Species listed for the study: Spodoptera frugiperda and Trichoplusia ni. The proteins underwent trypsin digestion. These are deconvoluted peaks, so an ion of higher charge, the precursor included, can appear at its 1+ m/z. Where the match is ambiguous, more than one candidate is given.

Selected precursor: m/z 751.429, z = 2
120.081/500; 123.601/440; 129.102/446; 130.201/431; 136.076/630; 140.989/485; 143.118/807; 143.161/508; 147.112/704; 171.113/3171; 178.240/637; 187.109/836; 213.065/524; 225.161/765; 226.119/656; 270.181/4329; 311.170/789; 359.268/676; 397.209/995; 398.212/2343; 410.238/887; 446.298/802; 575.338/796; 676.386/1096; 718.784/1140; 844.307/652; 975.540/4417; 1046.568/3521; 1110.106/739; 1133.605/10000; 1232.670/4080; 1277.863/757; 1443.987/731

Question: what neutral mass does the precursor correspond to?
From (m/z − 1.00728) × 2 we get 1500.843 Da.

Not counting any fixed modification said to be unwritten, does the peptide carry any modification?
No, nothing to report.

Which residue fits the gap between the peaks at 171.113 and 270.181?
Subtraction gives 99.068, which matches the residue mass of valine (V) (99.068).

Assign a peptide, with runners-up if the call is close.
{"GLVVSAGELTESLVK": 0.99}

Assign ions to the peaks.
129.10 → y1-H2O
143.12 → a2
147.11 → y1
171.11 → b2
187.11 → internal VS
270.18 → b3
359.27 → y3
446.30 → y4
575.34 → y5
676.39 → y6
975.54 → y9
1046.57 → y10
1133.61 → y11
1232.67 → y12

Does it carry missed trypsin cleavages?
There are none.

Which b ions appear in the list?
b2 and b3.

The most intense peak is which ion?
m/z 1133.605: y11, the last 11 residues (SAGELTESLVK), charge 1+.